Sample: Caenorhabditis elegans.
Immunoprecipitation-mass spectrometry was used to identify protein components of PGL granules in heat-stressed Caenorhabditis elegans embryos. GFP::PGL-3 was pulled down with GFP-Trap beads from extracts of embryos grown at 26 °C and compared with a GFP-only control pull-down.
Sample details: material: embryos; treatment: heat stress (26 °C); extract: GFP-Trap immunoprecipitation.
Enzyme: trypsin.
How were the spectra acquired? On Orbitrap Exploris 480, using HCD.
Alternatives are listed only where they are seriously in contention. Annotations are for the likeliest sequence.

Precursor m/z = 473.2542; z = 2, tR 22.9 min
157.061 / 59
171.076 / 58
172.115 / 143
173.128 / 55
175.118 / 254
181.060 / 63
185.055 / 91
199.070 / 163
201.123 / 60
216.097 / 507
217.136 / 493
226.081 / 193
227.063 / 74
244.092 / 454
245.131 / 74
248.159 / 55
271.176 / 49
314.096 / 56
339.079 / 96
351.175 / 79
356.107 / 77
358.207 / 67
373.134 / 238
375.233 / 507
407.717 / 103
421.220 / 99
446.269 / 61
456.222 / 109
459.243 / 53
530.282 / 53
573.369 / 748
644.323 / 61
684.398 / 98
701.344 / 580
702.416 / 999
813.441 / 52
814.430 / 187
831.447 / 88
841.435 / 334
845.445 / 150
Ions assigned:
m/z 175.118: y1 +R
m/z 375.233: y3 +SI
m/z 573.369: y5 +VV
m/z 702.416: y6 +E
m/z 831.447: y7 +E
m/z 244.092: b2 +NE
m/z 373.134: b3 +E
m/z 271.176: y2-NH3
m/z 358.207: y3-NH3
m/z 684.398: y6-H2O
m/z 813.441: y7-H2O
m/z 814.430: y7-NH3
m/z 407.717: y7-NH3++
m/z 226.081: b2-H2O
m/z 227.063: b2-NH3
m/z 356.107: b3-NH3
m/z 216.097: a2
m/z 173.128: internal SI-CO
m/z 201.123: internal SI
ID: NEEVVSIR [high, 99%]
Elemental formula: C39H68N12O15
Calculated mass: 944.4927 Da
Intensity explained: 62%
Bond coverage: 5 of 7
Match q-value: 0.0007
Protein's organism: Caenorhabditis elegans
Measured neutral mass: 944.494 Da